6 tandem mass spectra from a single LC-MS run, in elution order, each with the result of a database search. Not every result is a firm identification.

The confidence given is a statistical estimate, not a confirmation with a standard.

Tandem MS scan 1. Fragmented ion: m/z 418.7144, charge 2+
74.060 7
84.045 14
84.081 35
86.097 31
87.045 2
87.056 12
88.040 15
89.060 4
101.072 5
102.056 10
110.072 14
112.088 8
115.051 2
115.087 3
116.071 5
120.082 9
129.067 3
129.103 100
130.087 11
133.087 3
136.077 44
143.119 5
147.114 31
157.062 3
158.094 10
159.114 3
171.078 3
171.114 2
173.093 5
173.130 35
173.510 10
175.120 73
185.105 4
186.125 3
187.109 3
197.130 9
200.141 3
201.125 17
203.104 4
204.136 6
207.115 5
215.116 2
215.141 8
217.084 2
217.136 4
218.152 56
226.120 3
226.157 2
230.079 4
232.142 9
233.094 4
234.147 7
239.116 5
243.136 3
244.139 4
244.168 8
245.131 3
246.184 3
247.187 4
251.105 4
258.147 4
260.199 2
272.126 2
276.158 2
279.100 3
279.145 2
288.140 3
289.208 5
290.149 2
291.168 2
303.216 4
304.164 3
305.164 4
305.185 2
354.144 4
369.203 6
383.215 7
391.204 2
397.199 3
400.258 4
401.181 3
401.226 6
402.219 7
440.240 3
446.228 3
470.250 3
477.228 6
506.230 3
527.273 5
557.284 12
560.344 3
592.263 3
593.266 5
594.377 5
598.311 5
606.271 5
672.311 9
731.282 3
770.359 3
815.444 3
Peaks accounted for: -
Suggested sequence: unknown

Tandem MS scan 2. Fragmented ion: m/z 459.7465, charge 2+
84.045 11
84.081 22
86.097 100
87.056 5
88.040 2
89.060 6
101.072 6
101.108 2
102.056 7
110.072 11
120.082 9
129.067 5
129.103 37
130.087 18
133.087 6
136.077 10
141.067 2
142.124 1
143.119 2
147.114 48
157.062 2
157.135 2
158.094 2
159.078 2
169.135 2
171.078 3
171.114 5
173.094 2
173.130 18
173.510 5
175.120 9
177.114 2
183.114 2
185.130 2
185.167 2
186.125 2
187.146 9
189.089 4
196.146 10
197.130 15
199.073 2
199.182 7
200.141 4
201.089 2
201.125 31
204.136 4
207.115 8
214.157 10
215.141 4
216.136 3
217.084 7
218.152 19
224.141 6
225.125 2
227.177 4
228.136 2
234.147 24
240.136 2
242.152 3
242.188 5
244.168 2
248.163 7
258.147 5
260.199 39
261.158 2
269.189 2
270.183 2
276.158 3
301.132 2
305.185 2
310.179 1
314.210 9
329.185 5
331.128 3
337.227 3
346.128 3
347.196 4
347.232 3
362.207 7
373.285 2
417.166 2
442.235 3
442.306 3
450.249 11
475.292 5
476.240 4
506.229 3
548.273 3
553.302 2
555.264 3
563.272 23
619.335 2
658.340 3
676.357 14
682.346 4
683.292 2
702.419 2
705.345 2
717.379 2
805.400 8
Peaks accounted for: [(147.11, "y1"), (204.14, "y2"), (305.19, "y3"), (362.21, "y4"), (475.29, "y5"), (702.42, "y7"), (217.08, "b2"), (331.13, "b3"), (129.10, "y1-H2O"), (130.09, "y1-NH3"), (186.13, "y2-H2O"), (173.09, "y4-NH3++"), (199.07, "b2-H2O"), (189.09, "a2"), (329.19, "IGTG internal"), (84.08, "K-NH3 immonium"), (86.10, "L/I immonium"), (87.06, "N immonium"), (88.04, "D immonium"), (101.11, "K immonium")]
Suggested sequence: TDNLIGTGK
Estimated confidence: 90%
Also possible: none in contention
PTMs: none; Chemical formula: C38H67N11O15; Calculated mass: 917.4818 Da; Precursor error: -3.7 ppm; Bond coverage: 7 of 8

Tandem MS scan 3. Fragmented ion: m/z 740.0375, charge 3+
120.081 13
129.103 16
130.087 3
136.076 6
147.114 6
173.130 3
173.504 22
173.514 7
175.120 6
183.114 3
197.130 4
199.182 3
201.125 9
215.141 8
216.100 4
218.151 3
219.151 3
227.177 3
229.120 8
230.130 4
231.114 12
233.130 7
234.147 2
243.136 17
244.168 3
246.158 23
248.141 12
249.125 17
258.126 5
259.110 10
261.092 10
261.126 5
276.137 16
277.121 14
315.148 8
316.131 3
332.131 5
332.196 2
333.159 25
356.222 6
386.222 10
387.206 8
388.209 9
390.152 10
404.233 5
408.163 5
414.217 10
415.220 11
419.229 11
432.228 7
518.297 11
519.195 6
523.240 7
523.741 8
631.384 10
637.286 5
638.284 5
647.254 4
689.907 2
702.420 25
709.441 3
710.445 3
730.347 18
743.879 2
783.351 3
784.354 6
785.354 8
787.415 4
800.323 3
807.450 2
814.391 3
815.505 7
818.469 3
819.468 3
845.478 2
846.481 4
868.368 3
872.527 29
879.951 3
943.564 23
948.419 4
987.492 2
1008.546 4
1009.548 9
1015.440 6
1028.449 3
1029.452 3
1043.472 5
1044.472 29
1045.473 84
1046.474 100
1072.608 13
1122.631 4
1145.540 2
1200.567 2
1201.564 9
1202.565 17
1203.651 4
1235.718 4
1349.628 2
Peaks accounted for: [(147.11, "y1"), (234.15, "y2"), (807.45, "y7"), (404.23, "y7++"), (787.42, "y14++"), (879.95, "y16++"), (229.12, "b2"), (129.10, "y1-H2O"), (130.09, "y1-NH3"), (201.13, "a2"), (120.08, "F immonium")]
Suggested sequence: LDETNADSNISHIFMPVVSK at M+1
Estimated confidence: 35%
Also possible: something else (prob. 65%)

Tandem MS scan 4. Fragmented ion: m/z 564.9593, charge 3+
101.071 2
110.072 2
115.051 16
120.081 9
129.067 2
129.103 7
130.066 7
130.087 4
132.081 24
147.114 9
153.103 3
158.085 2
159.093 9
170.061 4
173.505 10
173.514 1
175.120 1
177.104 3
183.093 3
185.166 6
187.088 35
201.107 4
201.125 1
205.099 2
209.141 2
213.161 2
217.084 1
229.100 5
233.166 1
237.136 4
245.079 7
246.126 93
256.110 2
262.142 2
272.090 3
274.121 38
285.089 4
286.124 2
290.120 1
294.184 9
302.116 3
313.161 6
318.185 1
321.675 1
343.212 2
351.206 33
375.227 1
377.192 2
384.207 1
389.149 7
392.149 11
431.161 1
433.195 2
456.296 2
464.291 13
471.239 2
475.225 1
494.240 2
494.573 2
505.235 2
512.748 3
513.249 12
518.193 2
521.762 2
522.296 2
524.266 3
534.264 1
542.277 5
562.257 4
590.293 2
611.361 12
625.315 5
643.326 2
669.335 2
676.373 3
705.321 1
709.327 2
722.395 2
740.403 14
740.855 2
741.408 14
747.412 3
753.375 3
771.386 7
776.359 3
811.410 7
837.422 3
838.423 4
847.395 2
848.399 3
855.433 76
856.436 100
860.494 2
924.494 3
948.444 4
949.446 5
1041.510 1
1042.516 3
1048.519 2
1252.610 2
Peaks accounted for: [(175.12, "y1"), (590.29, "y4"), (705.32, "y5"), (776.36, "y6"), (847.40, "y7"), (948.44, "y8"), (213.16, "b2"), (185.17, "a2"), (110.07, "H immonium"), (120.08, "F immonium"), (848.40, "y7 isotope"), (949.45, "y8 isotope")]
Suggested sequence: LVPMGFVTAADFHMR at M+1
Estimated confidence: 55%
Also possible: something else (prob. 45%)

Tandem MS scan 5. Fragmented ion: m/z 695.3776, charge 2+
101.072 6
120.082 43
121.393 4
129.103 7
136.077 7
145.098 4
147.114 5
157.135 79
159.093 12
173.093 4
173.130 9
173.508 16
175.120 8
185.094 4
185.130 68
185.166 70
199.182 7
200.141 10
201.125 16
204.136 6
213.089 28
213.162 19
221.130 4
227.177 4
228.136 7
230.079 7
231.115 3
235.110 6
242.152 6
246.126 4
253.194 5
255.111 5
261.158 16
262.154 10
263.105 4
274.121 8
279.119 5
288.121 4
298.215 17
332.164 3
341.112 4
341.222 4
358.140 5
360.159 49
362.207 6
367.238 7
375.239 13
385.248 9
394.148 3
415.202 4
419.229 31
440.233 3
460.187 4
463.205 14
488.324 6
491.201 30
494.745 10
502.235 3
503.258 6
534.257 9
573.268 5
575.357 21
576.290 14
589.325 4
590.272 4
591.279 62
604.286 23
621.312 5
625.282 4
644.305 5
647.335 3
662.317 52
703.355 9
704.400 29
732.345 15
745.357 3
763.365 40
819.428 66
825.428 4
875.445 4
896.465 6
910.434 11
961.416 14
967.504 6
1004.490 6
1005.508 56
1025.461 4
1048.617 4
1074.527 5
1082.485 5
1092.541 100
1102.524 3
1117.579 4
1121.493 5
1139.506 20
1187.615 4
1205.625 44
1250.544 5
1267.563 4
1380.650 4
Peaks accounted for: [(175.12, "y1"), (262.15, "y2"), (375.24, "y3"), (488.32, "y4"), (575.36, "y5"), (704.40, "y6"), (819.43, "y7"), (1005.51, "y8"), (503.26, "y8++"), (1092.54, "y9"), (1205.63, "y10"), (185.13, "b2"), (298.22, "b3"), (385.25, "b4"), (494.75, "y8-NH3++"), (1074.53, "y9-H2O"), (1187.62, "y10-H2O"), (367.24, "b4-H2O"), (157.14, "a2"), (502.24, "LSWD internal"), (159.09, "W immonium")]
Suggested sequence: AILSWDESILSR
Estimated confidence: 99%
Also possible: none in contention
PTMs: none; Chemical formula: C62H100N16O20; Calculated mass: 1388.7300 Da; Precursor error: +7.7 ppm; Bond coverage: 10 of 11

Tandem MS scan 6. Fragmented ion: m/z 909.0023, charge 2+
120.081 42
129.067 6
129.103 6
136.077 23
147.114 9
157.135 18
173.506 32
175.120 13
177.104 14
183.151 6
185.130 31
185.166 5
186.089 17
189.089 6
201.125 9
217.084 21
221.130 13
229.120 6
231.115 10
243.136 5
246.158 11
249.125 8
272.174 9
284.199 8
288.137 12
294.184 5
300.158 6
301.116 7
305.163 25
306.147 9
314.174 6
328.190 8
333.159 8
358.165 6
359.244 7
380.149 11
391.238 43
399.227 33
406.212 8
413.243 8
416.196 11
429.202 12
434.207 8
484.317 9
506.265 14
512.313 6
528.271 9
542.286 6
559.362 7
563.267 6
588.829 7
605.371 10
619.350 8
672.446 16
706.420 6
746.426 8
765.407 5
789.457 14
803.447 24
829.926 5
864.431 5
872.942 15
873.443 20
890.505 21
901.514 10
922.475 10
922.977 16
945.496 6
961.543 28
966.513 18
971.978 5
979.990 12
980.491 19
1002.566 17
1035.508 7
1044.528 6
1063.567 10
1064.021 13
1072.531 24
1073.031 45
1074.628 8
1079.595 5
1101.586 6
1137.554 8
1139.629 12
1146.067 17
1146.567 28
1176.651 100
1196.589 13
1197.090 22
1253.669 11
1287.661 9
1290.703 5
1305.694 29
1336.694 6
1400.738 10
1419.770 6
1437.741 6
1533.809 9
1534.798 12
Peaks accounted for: [(175.12, "y1"), (272.17, "y2"), (746.43, "y6"), (803.45, "y7"), (966.51, "y8"), (1079.60, "y9"), (1176.65, "y10"), (588.83, "y10++"), (1305.69, "y11"), (1533.81, "y13"), (185.13, "b2"), (284.20, "b3"), (399.23, "b4"), (512.31, "b5"), (157.14, "a2"), (484.32, "a5"), (328.19, "LVD internal"), (358.17, "DIE internal"), (136.08, "Y immonium")]
Suggested sequence: ALVDIEPIYGPTYLPR
Estimated confidence: 99%
Also possible: none in contention
PTMs: none; Chemical formula: C86H133N19O24; Calculated mass: 1815.9771 Da; Precursor error: +7.1 ppm; Bond coverage: 11 of 15

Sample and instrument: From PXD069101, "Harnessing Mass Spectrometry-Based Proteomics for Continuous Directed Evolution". Species of origin: Saccharomyces cerevisiae. Experimental condition: method: nano C18 LC, Orbitrap Fusion DDA, label-free. Cleaved with trypsin. Method used for fragmentation: HCD.